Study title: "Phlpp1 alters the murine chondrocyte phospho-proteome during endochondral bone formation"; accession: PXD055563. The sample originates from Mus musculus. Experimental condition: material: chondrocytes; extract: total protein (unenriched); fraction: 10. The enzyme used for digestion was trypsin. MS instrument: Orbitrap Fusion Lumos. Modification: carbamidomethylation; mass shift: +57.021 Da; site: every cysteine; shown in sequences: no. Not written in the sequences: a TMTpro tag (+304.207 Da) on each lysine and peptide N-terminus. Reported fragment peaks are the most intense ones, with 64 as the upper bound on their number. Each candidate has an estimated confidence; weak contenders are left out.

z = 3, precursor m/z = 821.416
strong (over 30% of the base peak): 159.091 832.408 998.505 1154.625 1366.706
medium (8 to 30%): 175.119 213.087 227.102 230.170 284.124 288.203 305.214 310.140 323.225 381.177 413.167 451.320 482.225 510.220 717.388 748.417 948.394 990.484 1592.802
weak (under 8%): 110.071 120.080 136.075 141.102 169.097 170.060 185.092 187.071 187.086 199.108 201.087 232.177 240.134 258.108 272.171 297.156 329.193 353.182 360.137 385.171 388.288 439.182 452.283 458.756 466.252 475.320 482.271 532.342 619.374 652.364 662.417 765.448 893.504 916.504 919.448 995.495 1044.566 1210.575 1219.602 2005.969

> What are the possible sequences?
GLGSEPAAGEAEVASDGGTVDLR
P(correct): 99%
Lower-ranked matches: none

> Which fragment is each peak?
832.408 y8, 748.417 b5, 288.203 y2, 305.214 intact tag, 175.119 y1, 990.484 y10, 717.388 y7, 919.448 y9, 619.374 b4, 1044.566 b9, 916.504 b7, 532.342 b3, 475.320 b2

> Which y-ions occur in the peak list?
y1, y2, y7, y8, y9 and y10.

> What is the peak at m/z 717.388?
The identity of the m/z 717.388 peak is y7: the last 7 residues (GGTVDLR), charge 1+.

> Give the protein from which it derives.
Golgi-resident adenosine 3',5'-bisphosphate 3'-phosphatase (Bpnt2, Q80V26), residues 40 to 62.

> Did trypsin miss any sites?
Zero missed sites.